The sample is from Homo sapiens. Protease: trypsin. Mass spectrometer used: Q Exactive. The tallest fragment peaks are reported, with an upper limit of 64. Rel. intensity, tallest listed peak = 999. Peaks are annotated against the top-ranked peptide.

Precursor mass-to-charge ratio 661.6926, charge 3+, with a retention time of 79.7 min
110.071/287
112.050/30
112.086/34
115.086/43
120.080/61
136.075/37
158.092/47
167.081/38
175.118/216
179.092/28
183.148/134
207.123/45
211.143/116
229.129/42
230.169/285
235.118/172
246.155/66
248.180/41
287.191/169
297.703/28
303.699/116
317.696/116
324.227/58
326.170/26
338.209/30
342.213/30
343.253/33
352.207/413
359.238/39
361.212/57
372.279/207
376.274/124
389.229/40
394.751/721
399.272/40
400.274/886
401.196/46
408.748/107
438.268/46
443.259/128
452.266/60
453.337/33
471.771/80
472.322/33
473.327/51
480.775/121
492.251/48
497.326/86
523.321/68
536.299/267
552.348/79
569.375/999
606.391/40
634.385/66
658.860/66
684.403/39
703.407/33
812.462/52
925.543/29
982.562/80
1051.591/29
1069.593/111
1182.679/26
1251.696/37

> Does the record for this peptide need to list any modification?
Yes, a TMT 6/10/11-plex tag on the N-terminus and phosphorylation on S5.

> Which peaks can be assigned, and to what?
175.118 -> y1; 246.155 -> y2; 359.238 -> y3; 472.322 -> y4; 569.375 -> y5; 684.403 -> y6; 812.462 -> y7; 925.543 -> y8; 982.562 -> y9; 1069.593 -> y10; 1182.679 -> y11; 287.191 -> b1; 400.274 -> b2; 497.326 -> b3; 634.385 -> b4; 317.696 -> b4++; 401.196 -> b5++; 158.092 -> y1-NH3; 229.129 -> y2-NH3; 342.213 -> y3-NH3; 552.348 -> y5-NH3; 1051.591 -> y10-H2O; 1251.696 -> y12-H3PO4; 703.407 -> b5-H3PO4; 352.207 -> b5-H3PO4++; 408.748 -> b6-H3PO4++; 452.266 -> b7-H3PO4++; 492.251 -> b7-H2O++; 480.775 -> b8-H3PO4++; 658.860 -> b11-H3PO4++; 372.279 -> a2; 606.391 -> a4; 183.148 -> int IP-CO; 207.123 -> int PH-CO; 211.143 -> int IP; 235.118 -> int PH; 324.227 -> int PII; 326.170 -> int DPI; 110.071 -> imm. H; 112.086 -> imm. R-NH3; 230.169 -> intact tag

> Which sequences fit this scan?
[+229.1629]-GIPHS[+79.9663]LSGLQDPIIAR, 0.99

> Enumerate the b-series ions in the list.
b1, b2, b3, b4 and b5.